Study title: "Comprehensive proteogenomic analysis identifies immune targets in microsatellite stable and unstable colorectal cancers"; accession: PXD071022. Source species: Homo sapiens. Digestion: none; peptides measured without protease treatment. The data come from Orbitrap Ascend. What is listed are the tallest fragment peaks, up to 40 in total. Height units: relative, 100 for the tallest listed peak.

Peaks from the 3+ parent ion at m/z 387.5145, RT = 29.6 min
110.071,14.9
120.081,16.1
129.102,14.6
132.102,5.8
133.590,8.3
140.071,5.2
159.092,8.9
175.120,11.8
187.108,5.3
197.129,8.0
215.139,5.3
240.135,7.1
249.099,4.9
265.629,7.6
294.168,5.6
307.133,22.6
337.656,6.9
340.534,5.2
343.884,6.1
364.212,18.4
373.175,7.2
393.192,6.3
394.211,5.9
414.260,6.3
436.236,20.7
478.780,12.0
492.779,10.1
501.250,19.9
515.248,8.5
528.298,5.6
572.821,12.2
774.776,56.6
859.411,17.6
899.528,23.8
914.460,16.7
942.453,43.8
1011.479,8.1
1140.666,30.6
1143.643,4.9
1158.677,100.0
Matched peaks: 110.071 [H immonium]; 159.092 [W immonium]; 175.120 [y1]; 265.629 [y4^2+]; 337.656 [y6^2+]; 373.175 [y7^2+]; 393.192 [y3]
Best hit: QTWAGSHSMR (confidence 0.90)
Modified residues: none
Formula: C48H73N17O15S
Error: +2.1 ppm
Share of listed intensity explained: 11%
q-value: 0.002
Source protein: HLA class I histocompatibility antigen, A alpha chain (HLA-A, P04439)
Location: 21-30
Organism: Homo sapiens
Order not shown by the fragments: Q1-W3, G5-S6, S8-M9